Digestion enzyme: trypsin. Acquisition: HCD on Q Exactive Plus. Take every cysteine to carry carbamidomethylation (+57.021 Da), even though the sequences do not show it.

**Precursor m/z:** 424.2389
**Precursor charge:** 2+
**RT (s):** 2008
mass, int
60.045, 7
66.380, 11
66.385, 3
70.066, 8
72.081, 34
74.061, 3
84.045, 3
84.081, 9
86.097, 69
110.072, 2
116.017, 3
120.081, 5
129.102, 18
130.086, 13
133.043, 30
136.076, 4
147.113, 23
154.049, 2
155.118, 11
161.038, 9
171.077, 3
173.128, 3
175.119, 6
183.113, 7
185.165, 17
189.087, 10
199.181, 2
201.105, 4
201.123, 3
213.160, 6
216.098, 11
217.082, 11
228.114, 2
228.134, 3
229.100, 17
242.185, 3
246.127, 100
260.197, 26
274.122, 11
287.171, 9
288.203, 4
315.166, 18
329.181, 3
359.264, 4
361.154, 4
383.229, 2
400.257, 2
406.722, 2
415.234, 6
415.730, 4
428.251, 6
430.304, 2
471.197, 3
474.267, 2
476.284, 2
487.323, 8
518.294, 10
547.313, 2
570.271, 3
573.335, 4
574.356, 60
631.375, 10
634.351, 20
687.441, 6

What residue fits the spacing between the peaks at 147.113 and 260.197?
They sit 113.084 apart, and that matches leucine or isoleucine (L/I) (residue mass 113.084).

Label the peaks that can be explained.
147.113 [y1 +K], 260.197 [y2 +L], 359.264 [y3 +V], 430.304 [y4 +A], 487.323 [y5 +G], 574.356 [y6 +S], 687.441 [y7 +L], 274.122 [b2 +CL], 361.154 [b3 +S], 129.102 [y1-H2O], 130.086 [y1-NH3], 242.185 [y2-H2O], 471.197 [b5-H2O], 570.271 [b6-H2O], 133.043 [a1], 246.127 [a2], 415.234 [precursor-H2O 2+], 415.730 [precursor-NH3 2+], 173.128 [internal-LS-CO], 183.113 [internal-LS-H2O], 185.165 [internal-VL-CO], 201.123 [internal-LS], 213.160 [internal-VL], 216.098 [internal-SGA], 228.134 [internal-GAV], 315.166 [internal-SGAV], 329.181 [internal-LSGA], 60.045 [Imm-S], 72.081 [Imm-V], 84.081 [Imm-K-NH3], 86.097 [Imm-L/I]

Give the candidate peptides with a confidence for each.
- CLSGAVLK [0.99]

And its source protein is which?
VSP with INR (GL50803_0014586, A0A644F893, Giardia intestinalis), residues 449 to 456.

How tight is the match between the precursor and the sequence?
The deviation from the calculated m/z of 424.2389 is -0.1 ppm.